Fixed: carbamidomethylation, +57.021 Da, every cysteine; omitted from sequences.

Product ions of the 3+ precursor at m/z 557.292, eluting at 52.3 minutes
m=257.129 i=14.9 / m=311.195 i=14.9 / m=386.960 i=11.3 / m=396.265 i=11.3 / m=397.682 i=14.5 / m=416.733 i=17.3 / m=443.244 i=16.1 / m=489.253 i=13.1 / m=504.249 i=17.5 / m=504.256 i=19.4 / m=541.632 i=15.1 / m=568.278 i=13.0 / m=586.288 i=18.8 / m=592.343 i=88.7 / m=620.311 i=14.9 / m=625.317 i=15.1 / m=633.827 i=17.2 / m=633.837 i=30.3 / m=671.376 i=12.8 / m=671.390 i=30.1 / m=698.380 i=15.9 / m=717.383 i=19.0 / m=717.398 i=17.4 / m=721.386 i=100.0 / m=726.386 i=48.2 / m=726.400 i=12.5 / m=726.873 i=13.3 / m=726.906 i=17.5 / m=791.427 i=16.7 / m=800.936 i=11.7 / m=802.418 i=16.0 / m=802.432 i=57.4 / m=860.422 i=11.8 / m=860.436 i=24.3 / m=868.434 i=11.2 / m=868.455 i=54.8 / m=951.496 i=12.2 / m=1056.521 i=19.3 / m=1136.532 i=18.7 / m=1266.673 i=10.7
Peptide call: AFGKPIGMFEGIQFK 99%
PTMs: none; Matched intensity: 52%; Bonds covered: 8 of 14; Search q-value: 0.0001; Protein: Crotonobetainyl-CoA reductase (NEF87_000329, A0ABY6HN94); Residues: 271-285; Neutral mass: 1668.854 Da; Residues the ladder does not order: A1-F2, G3-K4, P5-I6, I12-K15
Peak identities: b11 2+ at 568.28, y5 at 592.34, y11-NH3 2+ at 625.32, y11 2+ at 633.83, b7 at 671.39, y13-H2O 2+ at 717.38, y6 at 721.39, y13 2+ at 726.39, b8 at 802.43, y7 at 868.46, y9 at 1056.52, y11 at 1266.67

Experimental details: The sample was obtained from Candidatus Lokiarchaeum ossiferum. Sample details: material: formaldehyde-crosslinked cell lysate; treatment: anti-Lokiactin antibody pull-down; extract: immunoprecipitation, on-bead digest. Proteolysis was carried out with trypsin. Which instrument? timsTOF HT.